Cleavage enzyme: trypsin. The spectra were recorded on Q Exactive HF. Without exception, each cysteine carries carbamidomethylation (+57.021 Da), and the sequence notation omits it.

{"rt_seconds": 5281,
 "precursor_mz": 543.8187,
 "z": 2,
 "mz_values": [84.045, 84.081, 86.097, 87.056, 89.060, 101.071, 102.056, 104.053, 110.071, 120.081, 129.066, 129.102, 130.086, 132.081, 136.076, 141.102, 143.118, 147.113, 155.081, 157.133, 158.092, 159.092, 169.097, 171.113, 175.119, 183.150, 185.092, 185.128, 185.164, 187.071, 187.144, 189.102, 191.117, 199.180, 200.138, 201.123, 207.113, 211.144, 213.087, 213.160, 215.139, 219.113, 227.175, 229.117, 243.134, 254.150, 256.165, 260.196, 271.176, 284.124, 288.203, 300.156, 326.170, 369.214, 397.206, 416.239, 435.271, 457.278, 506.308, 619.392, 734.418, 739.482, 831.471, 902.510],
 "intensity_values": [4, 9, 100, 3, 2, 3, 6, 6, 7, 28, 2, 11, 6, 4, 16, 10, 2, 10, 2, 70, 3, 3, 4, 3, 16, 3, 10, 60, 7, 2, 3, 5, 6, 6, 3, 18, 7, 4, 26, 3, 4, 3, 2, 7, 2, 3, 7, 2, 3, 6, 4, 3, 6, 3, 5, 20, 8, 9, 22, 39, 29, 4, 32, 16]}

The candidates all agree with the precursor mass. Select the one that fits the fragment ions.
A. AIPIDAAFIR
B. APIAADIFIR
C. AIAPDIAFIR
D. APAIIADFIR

AIAPDIAFIR, choice C. Count of matched b and y ions: 6 for A, 5 for B, 11 for C and 5 for D.

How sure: firm
Annotation: 175.119: y(1), 288.203: y(2), 435.271: y(3), 506.308: y(4), 619.392: y(5), 734.418: y(6), 831.471: y(7), 416.239: y(7)^2, 902.510: y(8), 185.128: b(2), 256.165: b(3), 158.092: y(1)-NH3, 271.176: y(2)-NH3, 157.133: a(2), 141.102: AP-CO internal, 169.097: AP internal, 185.092: PD-CO internal, 191.117: AF-CO internal, 201.123: DI-CO internal, 213.087: PD internal, 219.113: AF internal, 229.117: DI internal, 284.124: APD internal, 300.156: DIA internal, 326.170: PDI internal, 397.206: IAPD internal, 86.097: Imm-L/I, 120.081: Imm-F